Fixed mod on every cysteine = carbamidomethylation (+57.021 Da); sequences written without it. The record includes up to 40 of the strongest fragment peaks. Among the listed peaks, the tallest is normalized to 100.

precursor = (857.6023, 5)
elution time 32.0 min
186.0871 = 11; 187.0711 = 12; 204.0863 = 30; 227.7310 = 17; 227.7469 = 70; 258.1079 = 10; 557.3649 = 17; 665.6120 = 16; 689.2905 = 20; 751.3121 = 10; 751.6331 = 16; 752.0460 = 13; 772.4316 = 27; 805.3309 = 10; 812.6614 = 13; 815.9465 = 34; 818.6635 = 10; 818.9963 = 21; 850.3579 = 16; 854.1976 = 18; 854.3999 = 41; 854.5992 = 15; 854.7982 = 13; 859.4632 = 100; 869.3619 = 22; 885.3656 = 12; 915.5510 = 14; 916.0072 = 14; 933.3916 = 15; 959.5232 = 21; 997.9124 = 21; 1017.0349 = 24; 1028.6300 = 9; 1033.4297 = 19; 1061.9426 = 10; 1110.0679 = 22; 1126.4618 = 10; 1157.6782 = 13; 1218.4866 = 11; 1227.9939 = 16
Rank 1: GQDNQDSFHHENSLQQEAGEDSLSSGETVELTEKPTVLK (prob. 90%)
Modifications: none; Elemental formula: C178H279N51O72; Monoisotopic mass: 4282.9738 Da; Mass error: +0.3 ppm
Labelled peaks: 186.0871 [b2]; 187.0711 [int. GE]; 258.1079 [int. QE]; 557.3649 [y5]; 665.6120 [b17+++]; 689.2905 [b18+++]; 751.3121 [b20+++]; 772.4316 [y14++]; 805.3309 [b14++]; 815.9465 [y15++]; 818.6635 [b22+++]; 818.9963 [b22+++ isotope]; 854.1976 [parent-NH3^5]; 854.3999 [parent-NH3^5 isotope]; 854.5992 [parent-NH3^5 2nd isotope]; 854.7982 [parent-NH3^5 3rd isotope]; 859.4632 [y16++]; 869.3619 [b15++]; 885.3656 [b24+++]; 915.5510 [y8]; 916.0072 [y17++]; 933.3916 [b16++]; 959.5232 [y18++]; 997.9124 [b17++]; 1017.0349 [y19++]; 1028.6300 [y9]; 1033.4297 [b18++]; 1061.9426 [b19++]; 1110.0679 [y21++]; 1126.4618 [b20++]; 1157.6782 [y10]; 1218.4866 [b22-H2O++]

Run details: Proteolysis was carried out with trypsin. The technique used to fragment the peptides was HCD.